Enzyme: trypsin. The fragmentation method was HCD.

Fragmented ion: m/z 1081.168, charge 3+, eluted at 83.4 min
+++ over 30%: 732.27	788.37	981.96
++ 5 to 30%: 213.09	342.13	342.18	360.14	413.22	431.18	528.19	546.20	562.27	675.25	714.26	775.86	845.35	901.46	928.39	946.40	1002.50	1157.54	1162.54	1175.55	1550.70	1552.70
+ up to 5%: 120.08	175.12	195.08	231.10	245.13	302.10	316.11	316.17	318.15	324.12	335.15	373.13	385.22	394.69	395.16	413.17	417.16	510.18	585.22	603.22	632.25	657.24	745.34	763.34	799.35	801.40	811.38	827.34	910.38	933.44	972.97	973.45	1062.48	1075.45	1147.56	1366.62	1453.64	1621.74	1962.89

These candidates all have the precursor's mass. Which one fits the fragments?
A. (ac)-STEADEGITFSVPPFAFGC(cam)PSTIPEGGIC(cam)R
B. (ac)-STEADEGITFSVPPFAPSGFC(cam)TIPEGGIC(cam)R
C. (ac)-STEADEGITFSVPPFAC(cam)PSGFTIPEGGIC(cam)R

Best fit: B
b and y ions that find a matching peak: 22 for A, 24 for B and 22 for C.

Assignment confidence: 0.99
Fragment ions:
120.08 imm(F)
175.12 y1
213.09 b2-H2O
231.10 b2
245.13 int. PF
302.10 int. DEG
316.11 int. EAD
316.17 int. PFA
335.15 y2
342.13 b3-H2O
342.18 int. PPF
360.14 b3
373.13 int. ADEG
394.69 y7++
413.17 b4-H2O
413.22 int. PPFA
417.16 int. TEAD
431.18 b4
528.19 b5-H2O
546.20 b5
562.27 y5
657.24 b6-H2O
675.25 b6
714.26 b7-H2O
732.27 b7
775.86 y14++
788.37 y7
811.38 y15++
827.34 b8-H2O
845.35 b8
901.46 y8
928.39 b9-H2O
933.44 y17++
946.40 b9
972.97 y18-H2O++
973.45 y18-NH3++
981.96 y18++
1002.50 y9
1075.45 b10-H2O
1162.54 y10
1366.62 y12
1453.64 y13
1550.70 y14
1621.74 y15